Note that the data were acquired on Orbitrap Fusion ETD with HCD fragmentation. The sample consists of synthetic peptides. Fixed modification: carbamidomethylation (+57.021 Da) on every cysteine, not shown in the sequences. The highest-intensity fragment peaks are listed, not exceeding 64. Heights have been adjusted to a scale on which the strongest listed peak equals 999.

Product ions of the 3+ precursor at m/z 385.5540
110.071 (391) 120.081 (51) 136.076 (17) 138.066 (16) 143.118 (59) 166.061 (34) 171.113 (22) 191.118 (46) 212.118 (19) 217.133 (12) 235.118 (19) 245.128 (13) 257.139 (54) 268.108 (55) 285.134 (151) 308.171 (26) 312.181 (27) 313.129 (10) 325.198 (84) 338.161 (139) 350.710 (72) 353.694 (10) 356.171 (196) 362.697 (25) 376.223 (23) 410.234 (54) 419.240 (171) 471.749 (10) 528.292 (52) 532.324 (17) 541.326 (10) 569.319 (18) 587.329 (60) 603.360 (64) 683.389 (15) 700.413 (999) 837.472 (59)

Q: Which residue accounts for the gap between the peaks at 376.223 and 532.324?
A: The match is arginine (R): gap 156.101, residue mass 156.101.

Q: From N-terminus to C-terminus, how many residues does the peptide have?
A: Residue count: 10.

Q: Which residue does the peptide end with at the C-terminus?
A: Leucine or isoleucine [L/I].

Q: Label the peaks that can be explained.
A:
y6 700.413
H immonium 110.071
int(AFH) 356.171
y7++ 419.240
int(FH) 285.134
int(PAR) 325.198
y6++ 350.710
y5 603.360
a2 143.118
y7 837.472
int(FH-CO) 257.139
y9++ 528.292
F immonium 120.081
y3 376.223
b2 171.113
int(HP) 235.118
int(PARPF) 569.319
y4 532.324
y6-NH3 683.389
int(PF) 245.128
int(PF-CO) 217.133

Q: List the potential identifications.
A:
1. VAFHPARPFL [confident, 99%]

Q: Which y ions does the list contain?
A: y3, y4, y5, y6, y7 and y9.

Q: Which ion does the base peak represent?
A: The peak at m/z 700.413 comes from y6, that is, the last 6 residues (PARPFL), charge 1+.

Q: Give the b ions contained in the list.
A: b2.